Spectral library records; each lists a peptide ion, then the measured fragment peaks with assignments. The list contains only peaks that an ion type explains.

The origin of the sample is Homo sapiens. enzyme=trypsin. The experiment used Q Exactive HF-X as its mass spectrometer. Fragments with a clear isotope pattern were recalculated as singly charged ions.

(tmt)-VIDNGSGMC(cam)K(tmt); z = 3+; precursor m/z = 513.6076
104.053 → 256 Imm-M; 133.043 → 113 Imm-C(cam); 145.061 → 15 int GS; 161.075 → 64 int GM-CO; 189.070 → 19 int GM; 230.078 → 39 int DN; 230.171 → 767 intact tag; 260.144 → 54 y2-NH3++; 301.244 → 162 a1; 329.240 → 405 b1
376.277 → 621 y1; 414.329 → 32 a2; 442.324 → 270 b2; 518.297 → 27 y2-H2O; 536.308 → 1000 y2; 557.351 → 480 b3; 643.400 → 15 a4; 667.349 → 91 y3; 671.394 → 121 b4; 700.423 → 20 a5
710.405 → 15 b5-H2O; 724.371 → 133 y4; 728.416 → 174 b5; 787.454 → 45 a6; 797.438 → 72 b6-H2O; 798.425 → 15 b6-NH3; 811.402 → 15 y5; 815.449 → 74 b6; 844.474 → 29 a7; 854.460 → 38 b7-H2O
855.444 → 36 b7-NH3; 872.470 → 148 b7
Estimated confidence: high